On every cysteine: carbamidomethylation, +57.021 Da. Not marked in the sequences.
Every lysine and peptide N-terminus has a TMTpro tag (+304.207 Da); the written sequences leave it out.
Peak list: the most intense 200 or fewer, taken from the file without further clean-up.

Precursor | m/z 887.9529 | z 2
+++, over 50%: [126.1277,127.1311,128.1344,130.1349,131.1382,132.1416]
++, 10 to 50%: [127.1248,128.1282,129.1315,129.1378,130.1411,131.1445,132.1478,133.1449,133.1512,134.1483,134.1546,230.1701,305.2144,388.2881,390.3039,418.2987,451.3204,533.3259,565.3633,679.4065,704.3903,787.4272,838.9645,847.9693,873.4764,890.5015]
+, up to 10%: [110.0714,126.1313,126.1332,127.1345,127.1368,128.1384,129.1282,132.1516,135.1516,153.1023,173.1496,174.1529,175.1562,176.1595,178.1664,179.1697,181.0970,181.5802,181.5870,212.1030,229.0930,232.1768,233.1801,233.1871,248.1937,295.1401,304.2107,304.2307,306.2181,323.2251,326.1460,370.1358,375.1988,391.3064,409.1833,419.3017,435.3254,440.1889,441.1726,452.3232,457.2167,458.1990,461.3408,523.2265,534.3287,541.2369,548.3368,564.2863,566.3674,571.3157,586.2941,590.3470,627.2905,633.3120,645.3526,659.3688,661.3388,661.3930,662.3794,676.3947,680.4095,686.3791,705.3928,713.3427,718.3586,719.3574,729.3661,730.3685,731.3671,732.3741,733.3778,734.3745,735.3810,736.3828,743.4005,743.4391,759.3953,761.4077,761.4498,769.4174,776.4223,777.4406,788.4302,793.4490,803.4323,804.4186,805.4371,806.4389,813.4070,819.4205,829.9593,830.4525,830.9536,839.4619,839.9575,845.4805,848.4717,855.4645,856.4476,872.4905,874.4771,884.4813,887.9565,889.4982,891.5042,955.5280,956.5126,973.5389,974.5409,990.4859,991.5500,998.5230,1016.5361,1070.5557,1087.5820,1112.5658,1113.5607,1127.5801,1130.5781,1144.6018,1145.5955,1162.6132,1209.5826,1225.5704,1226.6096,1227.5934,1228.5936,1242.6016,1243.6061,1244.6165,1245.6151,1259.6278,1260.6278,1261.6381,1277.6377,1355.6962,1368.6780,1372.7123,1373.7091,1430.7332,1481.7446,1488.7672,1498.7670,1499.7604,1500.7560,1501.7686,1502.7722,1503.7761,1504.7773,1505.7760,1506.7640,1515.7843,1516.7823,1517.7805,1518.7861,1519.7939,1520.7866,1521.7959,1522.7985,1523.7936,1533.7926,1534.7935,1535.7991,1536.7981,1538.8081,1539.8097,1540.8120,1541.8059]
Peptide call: IDGNT(+79.97)PNNNK
Probability correct: 99%
Modified residues: phosphorylation on T5; Chemical formula: C59[13C]14H122N17[15N]4O27P; Mass error: +0.3 ppm; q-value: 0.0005; Organism: Plasmodium falciparum; Neutral mass: 1773.891 Da; Order taken from the database: none
Annotation:
tag reporter	126.1277
tag reporter	126.1313
tag reporter	126.1332
tag reporter	127.1248
tag reporter	127.1311
tag reporter	127.1345
tag reporter	127.1368
tag reporter	128.1282
tag reporter	128.1344
tag reporter	128.1384
tag reporter	129.1282
tag reporter	129.1315
tag reporter	129.1378
tag reporter	130.1349
tag reporter	130.1411
tag reporter	131.1382
tag reporter	131.1445
tag reporter	132.1416
tag reporter	132.1478
tag reporter	132.1516
tag reporter	133.1449
tag reporter	133.1512
tag reporter	134.1483
tag reporter	134.1546
tag reporter	135.1516
int PN	212.1030
int NN	229.0930
whole tag	305.2144
whole tag isotope	306.2181
int PNN	326.1460
a1	390.3039
a1 isotope	391.3064
b1	418.2987
b1 isotope	419.3017
int PNNN	440.1889
y1	451.3204
y1 isotope	452.3232
b2	533.3259
b2 isotope	534.3287
y2-NH3	548.3368
y2	565.3633
y2 isotope	566.3674
b3	590.3470
y3-H2O	661.3930
y3-NH3	662.3794
a4	676.3947
y3	679.4065
y3 isotope	680.4095
b4-H2O	686.3791
b4	704.3903
b4 isotope	705.3928
y4-NH3	776.4223
b5-H3PO4	787.4272
b5-H3PO4 isotope	788.4302
y4	793.4490
prec-H3PO4^2+	838.9645
prec-H3PO4^2+ isotope	839.4619
prec-H3PO4^2+ 2nd isotope	839.9575
y5-NH3	873.4764
y5-NH3 isotope	874.4771
b6-H3PO4	884.4813
prec^2+	887.9565
y5	890.5015
y5 isotope	891.5042
y6-H3PO4	973.5389
y6-H3PO4 isotope	974.5409
b7-H3PO4	998.5230
y7-H3PO4	1087.5820
b8-H3PO4	1112.5658
b8-H3PO4 isotope	1113.5607
y8-H3PO4	1144.6018
y8-H3PO4 isotope	1145.5955
b9-H3PO4	1226.6096
y9-H3PO4	1259.6278
y9-H3PO4 isotope	1260.6278
y9-H3PO4 2nd isotope	1261.6381

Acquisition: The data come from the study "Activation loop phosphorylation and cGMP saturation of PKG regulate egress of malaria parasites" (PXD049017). Material from Plasmodium falciparum 3D7 was analysed. Sample details: strain: 3D7; material: schizonts; treatment: compound 2 for 2 h then washout for 15 min; extract: phosphopeptides (SMOAC TiO2 and Fe-NTA), high pH reversed-phase fraction; tmt mix: PKG-GFP control, pkg T695A and pkg T695E lines (rapamycin treated), 3 biological x 2 technical replicates; fraction: 4. The proteins had been digested by trypsin. Which instrument and fragmentation? Orbitrap Eclipse and HCD.